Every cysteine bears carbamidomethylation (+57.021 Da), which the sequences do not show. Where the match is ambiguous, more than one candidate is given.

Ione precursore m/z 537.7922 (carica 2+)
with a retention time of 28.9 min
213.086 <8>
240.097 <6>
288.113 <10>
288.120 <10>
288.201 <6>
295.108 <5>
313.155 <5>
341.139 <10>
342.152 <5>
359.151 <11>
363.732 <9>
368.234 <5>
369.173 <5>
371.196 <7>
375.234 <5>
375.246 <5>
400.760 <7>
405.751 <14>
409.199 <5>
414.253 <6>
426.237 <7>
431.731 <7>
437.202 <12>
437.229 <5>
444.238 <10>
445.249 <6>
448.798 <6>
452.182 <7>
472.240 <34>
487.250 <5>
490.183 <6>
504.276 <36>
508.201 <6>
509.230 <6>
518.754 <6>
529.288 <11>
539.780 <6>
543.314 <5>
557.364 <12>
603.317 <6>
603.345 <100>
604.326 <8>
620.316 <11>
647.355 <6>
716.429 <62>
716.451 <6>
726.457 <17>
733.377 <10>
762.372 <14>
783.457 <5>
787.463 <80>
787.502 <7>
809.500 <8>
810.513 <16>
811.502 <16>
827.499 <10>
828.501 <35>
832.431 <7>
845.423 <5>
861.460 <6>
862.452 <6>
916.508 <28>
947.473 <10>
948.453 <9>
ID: TGEALVESIR
Assignment confidence: 0.99
Modifications: none | Precursor error: -1.7 ppm | Intensity explained: 46% | Bond coverage: 7 of 9 | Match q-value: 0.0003
Annotation: y2+ = 288.20, y3+ = 375.23, y4+ = 504.28, y5+ = 603.35, y6+ = 716.43, y7+ = 787.46, y8+ = 916.51, b3+ = 288.12, b4+ = 359.15, b5+ = 472.24, y4-NH3+ = 487.25

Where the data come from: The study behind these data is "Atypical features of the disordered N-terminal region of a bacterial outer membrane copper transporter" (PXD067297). Derived from Caulobacter vibrioides NA1000. Sample conditions: strain: NA1000; medium: PYE. Digestion: trypsin. Instrument of acquisition: timsTOF Pro.